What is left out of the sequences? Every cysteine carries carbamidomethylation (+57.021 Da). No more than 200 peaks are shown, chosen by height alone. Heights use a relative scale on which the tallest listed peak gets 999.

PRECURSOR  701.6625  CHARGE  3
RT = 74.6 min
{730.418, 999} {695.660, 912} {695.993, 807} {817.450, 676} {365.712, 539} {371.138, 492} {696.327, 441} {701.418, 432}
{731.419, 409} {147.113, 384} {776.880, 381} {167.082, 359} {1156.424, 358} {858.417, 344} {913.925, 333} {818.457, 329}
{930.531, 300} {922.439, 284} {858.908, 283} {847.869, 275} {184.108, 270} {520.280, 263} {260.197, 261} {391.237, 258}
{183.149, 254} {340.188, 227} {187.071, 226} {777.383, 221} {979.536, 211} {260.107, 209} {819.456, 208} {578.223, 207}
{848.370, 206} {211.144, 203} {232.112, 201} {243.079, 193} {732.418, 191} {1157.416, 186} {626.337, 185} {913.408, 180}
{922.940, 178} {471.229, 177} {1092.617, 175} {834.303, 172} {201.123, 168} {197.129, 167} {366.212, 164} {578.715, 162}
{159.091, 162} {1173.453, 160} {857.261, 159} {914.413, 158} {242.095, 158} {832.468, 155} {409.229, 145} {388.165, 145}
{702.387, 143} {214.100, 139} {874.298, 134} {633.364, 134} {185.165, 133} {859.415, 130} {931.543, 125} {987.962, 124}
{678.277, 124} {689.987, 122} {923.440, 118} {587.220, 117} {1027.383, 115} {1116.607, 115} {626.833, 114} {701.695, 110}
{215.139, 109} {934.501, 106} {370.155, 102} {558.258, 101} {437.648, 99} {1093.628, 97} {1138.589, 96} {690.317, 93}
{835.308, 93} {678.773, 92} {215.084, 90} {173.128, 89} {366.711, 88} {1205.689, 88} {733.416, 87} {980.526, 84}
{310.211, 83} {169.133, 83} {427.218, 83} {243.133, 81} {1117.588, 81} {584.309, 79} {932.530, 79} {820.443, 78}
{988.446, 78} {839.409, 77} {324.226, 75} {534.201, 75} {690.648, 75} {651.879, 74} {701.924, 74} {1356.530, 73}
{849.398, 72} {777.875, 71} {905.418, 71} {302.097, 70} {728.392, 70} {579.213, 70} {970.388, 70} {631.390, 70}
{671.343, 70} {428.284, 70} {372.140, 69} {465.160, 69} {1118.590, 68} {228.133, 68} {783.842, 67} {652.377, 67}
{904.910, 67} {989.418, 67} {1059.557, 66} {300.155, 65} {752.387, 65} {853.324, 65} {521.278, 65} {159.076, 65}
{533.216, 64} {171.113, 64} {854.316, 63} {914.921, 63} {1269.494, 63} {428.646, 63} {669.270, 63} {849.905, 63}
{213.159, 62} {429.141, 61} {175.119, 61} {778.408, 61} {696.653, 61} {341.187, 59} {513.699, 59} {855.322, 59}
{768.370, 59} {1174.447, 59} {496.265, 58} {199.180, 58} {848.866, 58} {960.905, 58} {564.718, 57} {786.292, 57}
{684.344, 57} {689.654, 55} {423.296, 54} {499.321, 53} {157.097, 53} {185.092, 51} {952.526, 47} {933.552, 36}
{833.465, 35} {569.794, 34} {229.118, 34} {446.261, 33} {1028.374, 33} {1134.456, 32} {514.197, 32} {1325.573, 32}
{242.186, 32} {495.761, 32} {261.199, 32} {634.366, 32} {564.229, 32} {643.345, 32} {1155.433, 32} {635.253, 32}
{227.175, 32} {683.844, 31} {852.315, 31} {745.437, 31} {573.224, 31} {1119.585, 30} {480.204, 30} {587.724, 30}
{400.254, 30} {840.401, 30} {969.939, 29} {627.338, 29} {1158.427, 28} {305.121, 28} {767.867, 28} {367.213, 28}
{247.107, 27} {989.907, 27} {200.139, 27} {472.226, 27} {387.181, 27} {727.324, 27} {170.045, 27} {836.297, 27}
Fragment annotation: 147.113 is y1 +K, 260.197 is y2 +L, 391.237 is y3 +M, 520.280 is y4 +E, 633.364 is y5 +I, 730.418 is y6 +P, 365.712 is y6^2, 817.450 is y7 +S, 409.229 is y7^2, 930.531 is y8 +L, 1138.589 is y10 +GE[+21.9819], 569.794 is y10^2, 626.337 is y11^2 +L, 683.844 is y12^2 +D, 776.880 is y14^2 +GE, 858.417 is y15^2 +Y, 922.439 is y16^2 +Q, 987.962 is y17^2 +M, 260.107 is b2 +QM, 388.165 is b3 +Q, 852.315 is b7, 1173.453 is b10 +LGE[+21.9819], 242.186 is y2-H2O, 768.370 is y14-NH3^2, 913.925 is y16-NH3^2, 242.095 is b2-H2O, 243.079 is b2-NH3, 370.155 is b3-H2O, 371.138 is b3-NH3, 533.216 is b4-H2O, 534.201 is b4-NH3, 834.303 is b7-H2O, 1155.433 is b10-H2O, 1156.424 is b10-NH3, 1356.530 is b12-NH3, 232.112 is a2, 695.660 is precursor-H2O^3, 157.097 is int SP-CO, 159.076 is int GE-CO, 167.082 is int SP-H2O, 171.113 is int LG, 173.128 is int LS-CO, 183.149 is int PI-CO, 185.092 is int SP, 187.071 is int GE, 201.123 is int LS, 211.144 is int PI, 215.139 is int IE-CO, 229.118 is int DL, 243.133 is int IE, 302.097 is int GED, 340.188 is int PIE, 427.218 is int SPIE, 465.160 is int YGED, 471.229 is int PIEM, 584.309 is int PIEML, 261.199 is y2 13C, 366.212 is y6^2 13C, 366.711 is y6^2 13C2, 367.213 is y6^2 13C3, 372.140 is b3-NH3 13C, 626.833 is y11^2 13C, 627.338 is y11^2 13C2, 634.366 is y5 13C, 695.993 is precursor-H2O^3 13C, 696.327 is precursor-H2O^3 13C2, 731.419 is y6 13C, 732.418 is y6 13C2, 733.416 is y6 13C3, 777.383 is y14^2 13C, 818.457 is y7 13C, 819.456 is y7 13C2, 835.308 is b7-H2O 13C, 922.940 is y16^2 13C, 923.440 is y16^2 13C2, 931.543 is y8 13C, 1174.447 is b10 13C
Peptide: QMQYGEDLGELSPIEMLK with a sodium ion in place of a proton (+21.982 Da); the site is not settled - strong
From protein: Uncharacterized protein (PSYICH_LOCUS1702, A0A9P0CBI3); Location: 239-256; Neutral mass: 2101.966 Da

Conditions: The sample originates from Psylliodes chrysocephalus. Experimental condition: material: whole body, adult females (pool of 4). Proteins were digested with trypsin. Spectra were recorded on Q Exactive using HCD fragmentation.